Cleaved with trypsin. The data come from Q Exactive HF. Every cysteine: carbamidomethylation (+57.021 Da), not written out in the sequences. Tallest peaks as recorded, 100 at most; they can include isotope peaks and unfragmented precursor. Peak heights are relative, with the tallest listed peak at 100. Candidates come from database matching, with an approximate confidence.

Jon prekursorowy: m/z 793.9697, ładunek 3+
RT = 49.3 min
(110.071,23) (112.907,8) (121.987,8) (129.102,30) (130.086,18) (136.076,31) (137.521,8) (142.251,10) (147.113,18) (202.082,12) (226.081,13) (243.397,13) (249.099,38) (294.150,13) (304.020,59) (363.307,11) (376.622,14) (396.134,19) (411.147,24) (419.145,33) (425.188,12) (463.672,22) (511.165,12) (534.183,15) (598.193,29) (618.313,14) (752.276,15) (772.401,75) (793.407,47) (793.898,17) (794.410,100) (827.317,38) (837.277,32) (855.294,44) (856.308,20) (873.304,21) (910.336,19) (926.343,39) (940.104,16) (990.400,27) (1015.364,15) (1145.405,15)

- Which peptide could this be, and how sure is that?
  [-17.0265]-QHM[+15.9949]DSSTSAASSSNYCNQMM[+15.9949]K, probability 90%; or [-17.0265]-QHM[+15.9949]DSSTSAASSSNYCNQM[+15.9949]MK, probability 10%
Localization is not certain.

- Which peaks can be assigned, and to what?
  110.071 = imm(H); 129.102 = y(1)-H2O+; 130.086 = y(1)-NH3+; 136.076 = imm(Y); 147.113 = y(1)+; 202.082 = int SN; 249.099 = b(2)+; 294.150 = y(2)+; 396.134 = b(3)+; 425.188 = y(3)+; 463.672 = b(9)-H2O++; 511.165 = b(4)+; 534.183 = int CNQM; 598.193 = b(5)+; 827.317 = y(6)+; 855.294 = b(8)-H2O+; 873.304 = b(8)+; 926.343 = b(9)-H2O+; 1015.364 = b(10)+

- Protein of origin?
  Ribonuclease pancreatic (RNASE1, P61823, Bos taurus), residues 37 to 57.

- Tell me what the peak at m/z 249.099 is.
  Peak at m/z 249.099, assigned b(2)+: the first 2 residues (QH), charge 1+.

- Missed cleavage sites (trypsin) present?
  No missed sites.

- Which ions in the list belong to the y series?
  y1, y2, y3 and y6.